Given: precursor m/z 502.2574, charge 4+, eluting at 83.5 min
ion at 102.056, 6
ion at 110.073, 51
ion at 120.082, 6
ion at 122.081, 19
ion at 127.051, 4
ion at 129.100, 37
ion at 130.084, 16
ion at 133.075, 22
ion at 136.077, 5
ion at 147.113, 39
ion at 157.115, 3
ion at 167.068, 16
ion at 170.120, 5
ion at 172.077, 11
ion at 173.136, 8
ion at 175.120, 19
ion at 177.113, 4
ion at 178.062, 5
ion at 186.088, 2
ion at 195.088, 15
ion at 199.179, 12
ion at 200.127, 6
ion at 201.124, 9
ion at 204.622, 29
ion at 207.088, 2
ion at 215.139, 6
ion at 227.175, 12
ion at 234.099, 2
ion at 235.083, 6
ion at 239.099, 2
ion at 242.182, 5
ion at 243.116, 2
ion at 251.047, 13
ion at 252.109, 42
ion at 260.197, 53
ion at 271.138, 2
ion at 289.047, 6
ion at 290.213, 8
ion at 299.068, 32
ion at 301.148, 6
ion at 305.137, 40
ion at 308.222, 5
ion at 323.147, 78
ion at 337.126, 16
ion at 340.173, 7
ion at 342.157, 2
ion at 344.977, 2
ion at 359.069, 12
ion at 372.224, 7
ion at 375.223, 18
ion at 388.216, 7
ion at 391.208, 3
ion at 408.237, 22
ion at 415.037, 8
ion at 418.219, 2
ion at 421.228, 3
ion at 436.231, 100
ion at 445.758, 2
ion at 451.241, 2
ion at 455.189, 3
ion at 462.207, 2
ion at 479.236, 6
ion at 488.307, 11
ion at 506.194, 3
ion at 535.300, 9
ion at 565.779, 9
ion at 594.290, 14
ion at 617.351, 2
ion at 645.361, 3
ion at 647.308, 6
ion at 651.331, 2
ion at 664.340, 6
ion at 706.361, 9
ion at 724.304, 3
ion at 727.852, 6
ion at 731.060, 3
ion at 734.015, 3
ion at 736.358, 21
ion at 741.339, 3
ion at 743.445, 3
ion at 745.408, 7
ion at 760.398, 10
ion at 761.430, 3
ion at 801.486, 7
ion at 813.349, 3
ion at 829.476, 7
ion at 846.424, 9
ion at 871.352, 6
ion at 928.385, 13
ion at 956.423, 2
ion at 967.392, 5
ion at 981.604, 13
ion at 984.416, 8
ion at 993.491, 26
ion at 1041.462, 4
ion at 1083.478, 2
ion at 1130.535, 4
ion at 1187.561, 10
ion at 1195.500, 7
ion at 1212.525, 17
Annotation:
102.056 → imm(E)
110.073 → imm(H)
120.082 → imm(F)
130.084 → y1-NH3
147.113 → y1
186.088 → internal NA
195.088 → internal GH
234.099 → b2-H2O
235.083 → b2-NH3
252.109 → b2
260.197 → y2
305.137 → b3-H2O
323.147 → b3
342.157 → internal GHF
375.223 → y3
408.237 → a4
418.219 → b4-H2O
436.231 → b4
488.307 → y4
535.300 → b5
565.779 → y9++
594.290 → y10++
617.351 → y5
706.361 → b7
727.852 → y13-NH3++
736.358 → y13++
846.424 → y7
993.491 → y8
1187.561 → y10
First choice: HNAIVGNIGHFDNEIDIK
Chance of being right: 0.99
Formula: C88H136N26O28
Precursor mass error: -0.6 ppm
Bond coverage: 14 of 17
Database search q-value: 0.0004
Organism: Paramecium tetraurelia

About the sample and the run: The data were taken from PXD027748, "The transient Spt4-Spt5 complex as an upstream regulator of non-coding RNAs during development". The sample was obtained from Paramecium tetraurelia. The proteins were cleaved with trypsin. These spectra were measured on Q Exactive.